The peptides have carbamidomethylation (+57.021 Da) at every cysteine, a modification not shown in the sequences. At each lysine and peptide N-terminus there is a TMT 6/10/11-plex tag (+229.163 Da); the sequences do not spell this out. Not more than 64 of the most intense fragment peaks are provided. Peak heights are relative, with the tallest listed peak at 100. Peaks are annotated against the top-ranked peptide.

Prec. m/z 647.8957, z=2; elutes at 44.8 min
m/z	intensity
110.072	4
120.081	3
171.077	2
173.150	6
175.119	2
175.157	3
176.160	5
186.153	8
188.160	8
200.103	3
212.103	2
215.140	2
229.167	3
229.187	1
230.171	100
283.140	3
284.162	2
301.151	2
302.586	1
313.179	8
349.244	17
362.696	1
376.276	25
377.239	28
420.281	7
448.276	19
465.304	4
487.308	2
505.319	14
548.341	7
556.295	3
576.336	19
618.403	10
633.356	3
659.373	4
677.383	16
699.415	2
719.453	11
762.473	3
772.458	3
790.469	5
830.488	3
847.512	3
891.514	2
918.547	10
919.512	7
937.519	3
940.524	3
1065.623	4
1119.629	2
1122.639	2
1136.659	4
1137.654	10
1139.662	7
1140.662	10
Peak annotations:
* 376.276 = y1+
* 505.319 = y2+
* 618.403 = y3+
* 719.453 = y4+
* 847.512 = y5+
* 918.547 = y6+
* 377.239 = b1+
* 448.276 = b2+
* 576.336 = b3+
* 677.383 = b4+
* 790.469 = b5+
* 919.512 = b6+
* 487.308 = y2-H2O+
* 830.488 = y5-NH3+
* 659.373 = b4-H2O+
* 772.458 = b5-H2O+
* 349.244 = a1+
* 420.281 = a2+
* 548.341 = a3+
* 762.473 = a5+
* 891.514 = a6+
* 200.103 = internal AQ
* 215.140 = internal TL
* 283.140 = internal AQT-H2O
* 301.151 = internal AQT
* 120.081 = imm. F
* 230.171 = tag ion
Best match: FAQTLEK, 0.99
Modified residues: only the fixed ones
Formula: C54[13C]8H101N11[15N]2O16
Precursor mass error: +5.4 ppm
Matched intensity: 74%
Backbone bonds with an ion: 6 of 6
From protein: Isocitrate dehydrogenase [NADP], mitochondrial (Idh2, P54071)
Residues: 394-400
Species: Mus musculus
Observed mass: 1293.777 Da
Order taken from the database: none

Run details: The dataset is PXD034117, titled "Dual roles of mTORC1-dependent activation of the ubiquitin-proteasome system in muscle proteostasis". The biological source of the sample is Mus musculus. Recorded for this sample: material: skeletal muscle. The proteins underwent trypsin digestion. Spectrometer: Q Exactive HF.